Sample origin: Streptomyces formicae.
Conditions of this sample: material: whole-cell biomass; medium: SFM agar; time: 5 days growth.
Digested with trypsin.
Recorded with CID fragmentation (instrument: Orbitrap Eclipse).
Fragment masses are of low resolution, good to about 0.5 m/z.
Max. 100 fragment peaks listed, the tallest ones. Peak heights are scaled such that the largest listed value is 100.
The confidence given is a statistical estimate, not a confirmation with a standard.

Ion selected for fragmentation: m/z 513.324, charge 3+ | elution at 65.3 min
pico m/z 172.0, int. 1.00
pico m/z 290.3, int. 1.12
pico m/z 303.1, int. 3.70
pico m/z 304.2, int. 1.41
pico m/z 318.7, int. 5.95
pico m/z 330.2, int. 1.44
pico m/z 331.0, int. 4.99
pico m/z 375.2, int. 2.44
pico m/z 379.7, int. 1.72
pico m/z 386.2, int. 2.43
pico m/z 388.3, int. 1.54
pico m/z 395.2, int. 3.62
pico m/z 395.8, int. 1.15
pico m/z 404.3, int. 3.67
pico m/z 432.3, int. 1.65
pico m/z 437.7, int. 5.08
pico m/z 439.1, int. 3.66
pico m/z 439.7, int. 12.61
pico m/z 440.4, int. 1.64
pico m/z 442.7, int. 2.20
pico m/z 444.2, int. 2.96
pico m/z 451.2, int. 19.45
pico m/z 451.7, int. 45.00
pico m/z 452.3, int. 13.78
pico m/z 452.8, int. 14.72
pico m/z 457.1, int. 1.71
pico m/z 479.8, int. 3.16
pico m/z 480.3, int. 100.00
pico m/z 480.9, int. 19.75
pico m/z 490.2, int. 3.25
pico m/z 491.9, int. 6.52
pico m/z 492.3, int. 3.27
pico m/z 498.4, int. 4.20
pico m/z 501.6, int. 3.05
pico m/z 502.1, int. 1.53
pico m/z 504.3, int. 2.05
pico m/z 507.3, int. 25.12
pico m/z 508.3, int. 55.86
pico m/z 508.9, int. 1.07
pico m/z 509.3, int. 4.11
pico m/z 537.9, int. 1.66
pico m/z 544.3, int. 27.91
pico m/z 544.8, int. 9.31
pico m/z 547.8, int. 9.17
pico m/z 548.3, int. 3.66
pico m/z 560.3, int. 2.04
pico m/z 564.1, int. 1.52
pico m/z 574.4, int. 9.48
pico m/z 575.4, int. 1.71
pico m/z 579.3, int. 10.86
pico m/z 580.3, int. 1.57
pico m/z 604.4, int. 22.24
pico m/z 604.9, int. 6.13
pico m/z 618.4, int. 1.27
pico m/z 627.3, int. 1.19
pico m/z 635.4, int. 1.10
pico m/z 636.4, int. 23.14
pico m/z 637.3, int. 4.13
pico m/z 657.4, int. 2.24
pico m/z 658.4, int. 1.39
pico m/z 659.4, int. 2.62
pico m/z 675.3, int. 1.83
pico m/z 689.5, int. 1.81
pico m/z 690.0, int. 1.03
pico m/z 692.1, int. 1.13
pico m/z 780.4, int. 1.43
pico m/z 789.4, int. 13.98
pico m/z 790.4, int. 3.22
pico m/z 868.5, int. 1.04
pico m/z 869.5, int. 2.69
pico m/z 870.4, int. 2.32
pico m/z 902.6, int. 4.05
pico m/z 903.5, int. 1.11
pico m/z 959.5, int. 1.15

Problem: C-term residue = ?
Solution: Lysine, symbol K.

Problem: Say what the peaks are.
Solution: y1 (451.2) | y2 (508.3) | y3 (579.3) | y4 (636.4) | y4 2+ (318.7) | y5 2+ (375.2) | b1 (404.3) | b3 (574.4) | b6 (789.4) | b7 (902.6) | b7 2+ (451.7) | b8 2+ (480.3) | b10 2+ (544.3) | b4-H2O (657.4) | b6-H2O 2+ (386.2) | b3 isotope (575.4) | y3 isotope (580.3) | y4 isotope (637.3) | b6 isotope (790.4) | b7 isotope (903.5)

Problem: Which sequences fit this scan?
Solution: [TMTpro]-VGLTGGIGAGK[TMTpro]
Confidence: very high, 99%
Also possible: none found

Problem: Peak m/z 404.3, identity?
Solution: The annotation at m/z 404.3 is b1, which stands for the first residue (V), charge 1+.

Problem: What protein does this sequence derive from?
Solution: Dephospho-CoA kinase (coaE, A0A291Q662), residues 4 to 14.